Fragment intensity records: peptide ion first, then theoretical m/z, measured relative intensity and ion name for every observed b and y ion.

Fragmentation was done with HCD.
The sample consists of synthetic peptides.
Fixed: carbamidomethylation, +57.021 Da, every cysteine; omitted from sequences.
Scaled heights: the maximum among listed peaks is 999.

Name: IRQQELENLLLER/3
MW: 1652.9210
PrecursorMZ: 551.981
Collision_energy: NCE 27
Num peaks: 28
175.119 90 y1+
263.658 30 b4++
265.668 30 y4++
270.192 40 b2+
304.162 160 y2+
322.211 20 y5++
328.180 200 b5++
379.232 20 y6++
384.722 100 b6++
398.251 30 b3+
417.246 729 y3+
449.243 100 b7++
506.265 240 b8++
526.310 120 b4+
530.330 999 y4+
562.807 270 b9++
619.349 20 b10++
643.414 250 y5+
655.352 519 b5+
757.457 480 y6+
768.436 290 b6+
770.926 20 y12++
886.499 270 y7+
897.479 270 b7+
999.583 50 y8+
1011.522 290 b8+
1124.606 100 b9+
1237.690 10 b10+

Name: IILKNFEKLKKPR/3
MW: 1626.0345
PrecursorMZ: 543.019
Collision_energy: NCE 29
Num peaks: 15
175.119 42 y1+
227.175 191 b2+
272.172 42 y2+
321.227 42 y5++
385.274 85 y6++
400.267 64 y3+
528.362 85 y4+
550.347 21 b9++
580.351 213 y9++
614.395 21 b10++
641.446 85 y5+
644.398 276 y10++
700.940 999 y11++
757.482 149 y12++
769.541 21 y6+

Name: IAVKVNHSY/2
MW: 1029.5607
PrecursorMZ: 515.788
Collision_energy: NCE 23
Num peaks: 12
182.081 809 y1+
185.128 509 b2+
269.113 480 y2+
284.197 150 b3+
381.735 390 b7++
423.727 699 y7++
425.251 999 b8++
459.246 460 y8++
619.283 280 y5+
747.378 200 y6+
762.462 410 b7+
846.447 460 y7+

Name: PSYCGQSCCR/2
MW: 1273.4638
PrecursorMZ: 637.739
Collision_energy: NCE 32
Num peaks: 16
175.119 50 y1+
185.092 310 b2+
335.150 40 y2+
348.155 90 b3+
464.165 100 y7++
495.180 70 y3+
508.186 70 b4+
545.697 90 y8++
582.212 200 y4+
693.266 40 b6+
710.271 80 y5+
767.292 539 y6+
780.298 999 b7+
927.323 509 y7+
1090.386 450 y8+
1177.418 430 y9+

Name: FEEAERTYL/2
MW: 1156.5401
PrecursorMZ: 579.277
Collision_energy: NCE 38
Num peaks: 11
132.102 70 y1+
277.118 340 b2+
295.165 60 y2+
396.213 10 y3+
406.161 40 b3+
552.314 160 y4+
681.357 160 y5+
752.394 490 y6+
762.342 50 b6+
881.436 999 y7+
1010.479 360 y8+

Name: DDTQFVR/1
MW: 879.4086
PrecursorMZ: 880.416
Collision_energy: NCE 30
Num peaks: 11
175.119 230 y1+
231.061 20 b2+
274.187 30 y2+
332.109 50 b3+
421.256 30 y3+
460.167 120 b4+
549.314 30 y4+
607.236 150 b5+
650.362 999 y5+
706.304 20 b6+
765.389 310 y6+

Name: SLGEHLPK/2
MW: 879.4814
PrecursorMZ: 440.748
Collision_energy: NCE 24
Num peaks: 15
147.113 40 y1+
201.123 300 b2+
244.166 240 y2+
258.145 30 b3+
340.690 160 y6++
357.250 70 y3+
387.187 10 b4+
397.232 190 y7++
494.309 70 y4+
524.246 60 b5+
623.351 40 y5+
637.330 150 b6+
680.373 999 y6+
734.383 20 b7+
793.457 20 y7+

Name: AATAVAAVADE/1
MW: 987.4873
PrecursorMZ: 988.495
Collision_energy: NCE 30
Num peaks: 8
143.081 60 b2+
244.129 110 b3+
315.166 420 b4+
334.124 110 y3+
414.235 649 b5+
485.272 819 b6+
556.309 999 b7+
655.377 230 b8+

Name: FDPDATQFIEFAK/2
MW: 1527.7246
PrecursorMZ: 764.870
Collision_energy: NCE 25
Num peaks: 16
147.113 20 y1+
218.150 20 y2+
263.103 50 b2+
365.218 20 y3+
494.261 30 y4+
546.219 30 b5+
607.345 20 y5+
633.822 999 y11++
647.267 10 b6+
691.335 30 y12++
754.413 40 y6+
882.472 30 y7+
983.520 60 y8+
1054.557 40 y9+
1169.584 30 y10+
1266.636 80 y11+

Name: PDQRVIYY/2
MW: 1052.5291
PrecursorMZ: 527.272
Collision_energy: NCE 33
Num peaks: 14
182.081 579 y1+
213.087 160 b2+
249.127 150 b4++
298.661 490 b5++
345.145 430 y2+
355.203 390 b6++
436.735 50 b7++
497.247 260 b4+
596.315 659 b5+
709.399 999 b6+
713.398 60 y5+
841.457 380 y6+
872.462 290 b7+
956.484 490 y7+

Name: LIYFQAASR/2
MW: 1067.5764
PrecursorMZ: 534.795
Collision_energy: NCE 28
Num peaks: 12
227.175 250 b2+
262.151 10 y2+
333.188 40 y3+
340.180 10 y6++
390.239 50 b3+
404.225 110 y4+
421.711 70 y7++
478.253 20 y8++
532.284 250 y5+
679.352 310 y6+
842.416 999 y7+
955.500 60 y8+

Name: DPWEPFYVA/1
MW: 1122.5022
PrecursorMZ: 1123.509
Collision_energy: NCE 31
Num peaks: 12
189.123 60 y2+
213.087 330 b2+
352.187 230 y3+
399.166 929 b3+
499.255 70 y4+
528.209 999 b4+
596.308 949 y5+
625.262 150 b5+
725.350 60 y6+
772.330 150 b6+
935.393 250 b7+
1034.462 110 b8+

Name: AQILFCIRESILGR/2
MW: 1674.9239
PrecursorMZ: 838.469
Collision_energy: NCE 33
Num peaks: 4
175.119 400 y1+
200.103 999 b2+
313.187 599 b3+
545.341 200 y5+